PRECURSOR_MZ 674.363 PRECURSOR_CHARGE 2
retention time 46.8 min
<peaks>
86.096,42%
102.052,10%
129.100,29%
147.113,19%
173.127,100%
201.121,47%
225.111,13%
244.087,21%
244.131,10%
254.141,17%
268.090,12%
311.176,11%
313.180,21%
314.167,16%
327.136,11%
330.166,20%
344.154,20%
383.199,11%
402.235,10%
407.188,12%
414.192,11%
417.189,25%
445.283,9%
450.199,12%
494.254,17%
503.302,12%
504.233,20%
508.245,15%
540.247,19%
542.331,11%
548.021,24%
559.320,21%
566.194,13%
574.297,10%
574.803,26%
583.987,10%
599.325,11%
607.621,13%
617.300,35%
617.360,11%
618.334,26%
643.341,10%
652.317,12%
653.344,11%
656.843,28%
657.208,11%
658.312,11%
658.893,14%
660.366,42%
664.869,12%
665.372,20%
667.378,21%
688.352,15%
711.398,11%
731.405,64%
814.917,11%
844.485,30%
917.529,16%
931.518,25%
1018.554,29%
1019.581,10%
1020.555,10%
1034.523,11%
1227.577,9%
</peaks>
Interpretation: SLESSLATGNLQK - 0.99
Modified residues: none | Elemental formula: C56H98N16O22 | Theoretical neutral mass: 1346.7042 Da | Cleavages seen: 8 of 12 | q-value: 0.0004 | Neutral mass: 1346.711 Da | Order not fixed by the main ion series: S1-L2, G9-Q12
Ion assignments:
<peaks>
86.096,42% [Imm-L/I]
102.052,10% [?]
129.100,29% [?]
147.113,19% [y1]
173.127,100% [a2]
201.121,47% [b2]
225.111,13% [?]
244.087,21% [?]
244.131,10% [?]
254.141,17% [?]
268.090,12% [?]
311.176,11% [?]
313.180,21% [?]
314.167,16% [?]
327.136,11% [?]
330.166,20% [b3]
344.154,20% [int. ATGN]
383.199,11% [?]
402.235,10% [?]
407.188,12% [?]
414.192,11% [?]
417.189,25% [?]
445.283,9% [?]
450.199,12% [?]
494.254,17% [?]
503.302,12% [?]
504.233,20% [b5]
508.245,15% [?]
540.247,19% [?]
542.331,11% [?]
548.021,24% [?]
559.320,21% [y5]
566.194,13% [?]
574.297,10% [y11^2]
574.803,26% [?]
583.987,10% [?]
599.325,11% [?]
607.621,13% [?]
617.300,35% [?]
617.360,11% [?]
618.334,26% [?]
643.341,10% [y6-NH3]
652.317,12% [?]
653.344,11% [?]
656.843,28% [?]
657.208,11% [?]
658.312,11% [?]
658.893,14% [?]
660.366,42% [y6]
664.869,12% [?]
665.372,20% [?]
667.378,21% [?]
688.352,15% [b7]
711.398,11% [?]
731.405,64% [y7]
814.917,11% [?]
844.485,30% [y8]
917.529,16% [?]
931.518,25% [y9]
1018.554,29% [y10]
1019.581,10% [?]
1020.555,10% [?]
1034.523,11% [?]
1227.577,9% [?]
</peaks>

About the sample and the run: The sample comes from Morus alba. Experimental condition: material: suspension culture cells; extract: total protein, phenol extraction, tryptic digest. Digestion: trypsin. The spectra come from 6550 iFunnel Q-TOF LC/MS, and fragmentation was by CID.